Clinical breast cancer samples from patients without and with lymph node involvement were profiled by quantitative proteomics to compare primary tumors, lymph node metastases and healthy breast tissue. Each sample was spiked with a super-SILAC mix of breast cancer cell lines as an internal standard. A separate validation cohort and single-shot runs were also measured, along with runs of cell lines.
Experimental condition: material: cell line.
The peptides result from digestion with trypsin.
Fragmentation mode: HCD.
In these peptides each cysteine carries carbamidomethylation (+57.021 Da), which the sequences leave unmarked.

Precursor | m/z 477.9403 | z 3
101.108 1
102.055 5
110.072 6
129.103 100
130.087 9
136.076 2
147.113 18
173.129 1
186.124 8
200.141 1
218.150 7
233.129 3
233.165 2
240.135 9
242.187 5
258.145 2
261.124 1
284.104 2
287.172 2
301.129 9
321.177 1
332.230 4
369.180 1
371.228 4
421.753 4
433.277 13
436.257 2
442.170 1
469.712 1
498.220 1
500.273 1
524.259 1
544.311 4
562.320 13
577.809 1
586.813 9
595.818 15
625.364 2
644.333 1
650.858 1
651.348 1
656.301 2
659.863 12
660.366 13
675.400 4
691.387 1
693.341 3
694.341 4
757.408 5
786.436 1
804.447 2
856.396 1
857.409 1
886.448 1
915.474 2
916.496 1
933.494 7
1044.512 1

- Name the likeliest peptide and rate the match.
  LKEKEELETGKK
Conf.: 0.99

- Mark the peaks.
  129.103: y1-18 | 147.113: y1 | 595.818: y10^2 | 562.320: y5 | 433.277: y4 | 660.366: y11^2 iso1 | 659.863: y11^2 | 586.813: y10-18^2 | 130.087: y1-17 | 933.494: y8 | 102.055: imm. E | 757.408: b6 | 242.187: b2 | 332.230: y3 | 675.400: y6 | 544.311: y5-18 | 371.228: b3 | 915.474: y8-18 | 804.447: y7 | 287.172: internal TGK | 650.858: y11-18^2 | 500.273: b8^2 | 101.108: imm. K | 651.348: y11-17^2 | 786.436: y7-18

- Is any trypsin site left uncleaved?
  Cleavage was missed after K2, K4 and K11, for a total of 3.